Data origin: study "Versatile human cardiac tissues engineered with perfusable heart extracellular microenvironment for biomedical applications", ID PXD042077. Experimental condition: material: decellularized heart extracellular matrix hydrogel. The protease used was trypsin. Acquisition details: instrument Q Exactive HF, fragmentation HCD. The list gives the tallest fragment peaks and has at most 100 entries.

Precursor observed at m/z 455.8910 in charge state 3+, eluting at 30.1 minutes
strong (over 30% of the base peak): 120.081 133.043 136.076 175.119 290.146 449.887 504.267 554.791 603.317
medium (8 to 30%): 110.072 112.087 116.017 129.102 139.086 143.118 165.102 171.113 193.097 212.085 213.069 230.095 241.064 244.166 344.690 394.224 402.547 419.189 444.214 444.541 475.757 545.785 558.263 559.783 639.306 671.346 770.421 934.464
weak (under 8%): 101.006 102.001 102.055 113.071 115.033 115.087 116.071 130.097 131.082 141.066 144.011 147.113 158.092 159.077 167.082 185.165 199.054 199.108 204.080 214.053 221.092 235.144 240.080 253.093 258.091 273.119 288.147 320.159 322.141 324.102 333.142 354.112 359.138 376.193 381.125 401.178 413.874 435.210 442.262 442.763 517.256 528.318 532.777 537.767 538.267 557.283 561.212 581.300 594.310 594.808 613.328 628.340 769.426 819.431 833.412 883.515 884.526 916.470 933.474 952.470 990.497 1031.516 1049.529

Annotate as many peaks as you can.
175.119 → y(1) +R
290.146 → y(2) +D
419.189 → y(3) +E
288.147 → y(4)++ +R
344.690 → y(5)++ +L
394.224 → y(6)++ +V
475.757 → y(7)++ +Y
504.267 → y(8)++ +G
554.791 → y(9)++ +T
603.317 → y(10)++ +P
402.547 → y(10)+++
258.091 → b(2) +C(+57.02)P
359.138 → b(3) +T
158.092 → y(1)-NH3
273.119 → y(2)-NH3
401.178 → y(3)-H2O
557.283 → y(4)-H2O
558.263 → y(4)-NH3
671.346 → y(5)-NH3
769.426 → y(6)-H2O
770.421 → y(6)-NH3
933.474 → y(7)-NH3
990.497 → y(8)-NH3
545.785 → y(9)-H2O++
594.310 → y(10)-H2O++
594.808 → y(10)-NH3++
240.080 → b(2)-H2O
561.212 → b(5)-H2O
133.043 → a(1)
230.095 → a(2)
449.887 → parent-H2O+++
131.082 → int(TG-CO)
141.066 → int(TG-H2O)
159.077 → int(TG)
171.113 → int(PT-CO)
193.097 → int(GY-CO)
199.108 → int(PT)
221.092 → int(GY)
320.159 → int(GYV)
322.141 → int(TGY)
102.055 → immonium E
112.087 → immonium R-NH3
136.076 → immonium Y

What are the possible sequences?
- C(+57.02)PTGYVLREDR - confident, 99%